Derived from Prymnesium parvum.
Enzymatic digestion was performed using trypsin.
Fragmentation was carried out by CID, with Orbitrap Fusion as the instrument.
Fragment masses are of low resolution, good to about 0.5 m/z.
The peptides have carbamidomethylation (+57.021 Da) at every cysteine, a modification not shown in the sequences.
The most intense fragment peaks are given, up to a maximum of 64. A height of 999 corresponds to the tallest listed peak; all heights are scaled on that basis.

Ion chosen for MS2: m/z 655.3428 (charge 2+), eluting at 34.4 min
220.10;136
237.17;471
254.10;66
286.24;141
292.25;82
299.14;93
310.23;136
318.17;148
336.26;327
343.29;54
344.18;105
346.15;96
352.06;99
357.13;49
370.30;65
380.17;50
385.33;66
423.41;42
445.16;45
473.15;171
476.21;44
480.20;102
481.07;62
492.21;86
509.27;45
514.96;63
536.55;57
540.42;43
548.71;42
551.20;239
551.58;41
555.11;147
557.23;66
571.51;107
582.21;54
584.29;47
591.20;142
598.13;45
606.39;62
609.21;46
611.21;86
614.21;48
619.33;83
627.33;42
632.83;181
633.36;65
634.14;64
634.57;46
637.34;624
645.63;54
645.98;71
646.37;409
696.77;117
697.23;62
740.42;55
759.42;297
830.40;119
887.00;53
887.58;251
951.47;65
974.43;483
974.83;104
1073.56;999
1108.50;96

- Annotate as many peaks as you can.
  759.42 → y7+
380.17 → y7++
830.40 → y8+
887.58 → y9+
974.43 → y10+
1073.56 → y11+
237.17 → b2+
336.26 → b3+
423.41 → b4+
480.20 → b5+
551.20 → b6+
951.47 → b10+
557.23 → y5-H2O+
318.17 → b3-H2O+
646.37 → p-H2O++

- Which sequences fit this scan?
  VHVSGAPSSELAR, high, 99%

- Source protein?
  Arginine biosynthesis bifunctional protein ArgJ, mitochondrial (AB1Y20_013120, A0AB34IKJ5), residues 332 to 344.

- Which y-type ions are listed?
  y7, y8, y9, y10 and y11.